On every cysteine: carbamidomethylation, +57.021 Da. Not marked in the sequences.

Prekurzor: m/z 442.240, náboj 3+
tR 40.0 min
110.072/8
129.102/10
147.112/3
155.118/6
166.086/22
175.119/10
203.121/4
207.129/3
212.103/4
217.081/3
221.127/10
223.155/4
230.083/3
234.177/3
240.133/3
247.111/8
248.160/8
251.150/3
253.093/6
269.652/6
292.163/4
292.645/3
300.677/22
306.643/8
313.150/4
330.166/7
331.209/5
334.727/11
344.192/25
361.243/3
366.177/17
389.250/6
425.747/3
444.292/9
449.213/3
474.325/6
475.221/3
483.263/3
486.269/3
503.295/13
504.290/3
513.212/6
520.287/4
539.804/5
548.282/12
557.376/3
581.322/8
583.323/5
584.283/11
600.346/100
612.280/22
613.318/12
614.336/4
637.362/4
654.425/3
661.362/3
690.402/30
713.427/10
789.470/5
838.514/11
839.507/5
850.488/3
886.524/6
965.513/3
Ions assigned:
110.072 imm(H)
175.119 y1
212.103 int. PN
223.155 int. HI-CO
247.111 b2
251.150 int. HI
253.093 int. DH
292.163 y5-NH3++
300.677 y5++
306.643 b5++
313.150 int. PNT
366.177 int. IDH
389.250 y3
425.747 y7++
475.221 b4
483.263 y8++
486.269 y4-NH3
503.295 y4
513.212 int. M(ox)IDH
539.804 y9++
548.282 b5-CH4SO
581.322 y10-CH4SO++
583.323 y5-NH3
584.283 a5
600.346 y5
612.280 b5
613.318 y10++
661.362 b6-CH4SO
713.427 y6
850.488 y7
965.513 y8
Possible peptides:
1. VM(ox)IDHIPNTIR (very high)
Modified residues: oxidation on M2; Formula: C57H97N17O17S; Calculated mass: 1323.6969 Da; Intensity explained: 58%; From protein: tRNA (32-2'-O)-methyltransferase regulator THADA (THADA, Q6YHU6); Species: Homo sapiens; Measured neutral mass: 1323.698 Da; Order taken from the database: T9-I10

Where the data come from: The sample was taken from Homo sapiens. MS2 fragmentation method: HCD.